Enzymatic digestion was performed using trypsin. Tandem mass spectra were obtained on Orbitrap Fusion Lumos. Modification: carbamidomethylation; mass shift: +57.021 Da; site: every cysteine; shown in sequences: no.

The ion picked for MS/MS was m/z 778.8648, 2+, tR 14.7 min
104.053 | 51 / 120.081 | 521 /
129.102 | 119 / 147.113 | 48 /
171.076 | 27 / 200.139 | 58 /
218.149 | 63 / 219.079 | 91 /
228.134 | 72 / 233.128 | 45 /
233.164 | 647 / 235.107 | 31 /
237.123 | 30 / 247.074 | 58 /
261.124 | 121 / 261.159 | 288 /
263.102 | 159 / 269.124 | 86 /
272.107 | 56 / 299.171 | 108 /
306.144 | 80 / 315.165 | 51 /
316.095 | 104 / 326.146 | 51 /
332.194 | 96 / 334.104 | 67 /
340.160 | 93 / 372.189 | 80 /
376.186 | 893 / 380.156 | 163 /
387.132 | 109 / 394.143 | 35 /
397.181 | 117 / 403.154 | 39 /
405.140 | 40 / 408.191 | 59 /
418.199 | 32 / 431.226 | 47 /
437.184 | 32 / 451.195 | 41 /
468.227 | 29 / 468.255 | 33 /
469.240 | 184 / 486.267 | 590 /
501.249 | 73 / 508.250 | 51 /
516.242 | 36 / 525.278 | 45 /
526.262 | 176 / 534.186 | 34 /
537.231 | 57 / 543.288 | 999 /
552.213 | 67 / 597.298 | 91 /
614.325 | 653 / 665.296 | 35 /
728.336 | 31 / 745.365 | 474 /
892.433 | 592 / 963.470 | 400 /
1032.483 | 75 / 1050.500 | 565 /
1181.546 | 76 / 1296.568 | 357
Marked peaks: 147.113 y1 +K | 218.149 y2 +A | 332.194 y3 +N | 486.267 y5 +PG | 543.288 y6 +G | 614.325 y7 +A | 745.365 y8 +M | 892.433 y9 +F | 963.470 y10 +A | 1050.500 y11 +S | 1181.546 y12 +M | 1296.568 y13 +D | 261.159 b2 +LF | 376.186 b3 +D | 665.296 b6 +MSA | 129.102 y1-H2O | 200.139 y2-H2O | 315.165 y3-NH3 | 372.189 y4-NH3 | 469.240 y5-NH3 | 526.262 y6-NH3 | 597.298 y7-NH3 | 728.336 y8-NH3 | 1032.483 y11-H2O | 233.164 a2 | 219.079 int(MS) | 235.107 int(FD-CO) | 247.074 int(DM) | 263.102 int(FD) | 269.124 int(PGN) | 306.144 int(SAF) | 316.095 int(DMS-H2O) | 326.146 int(GPGN) | 334.104 int(DMS) | 340.160 int(PGNA) | 394.143 int(FDM) | 437.184 int(MSAF) | 104.053 immonium M | 120.081 immonium F
Suggested sequence: LFDMSAFMAGPGNAK
Certainty: 99%
Modified residues: none
Chemical formula: C69H105N17O20S2
Matched intensity: 86%
Neutral mass: 1555.715 Da
Residues whose order the peaks leave open: L1-F2, P11-G12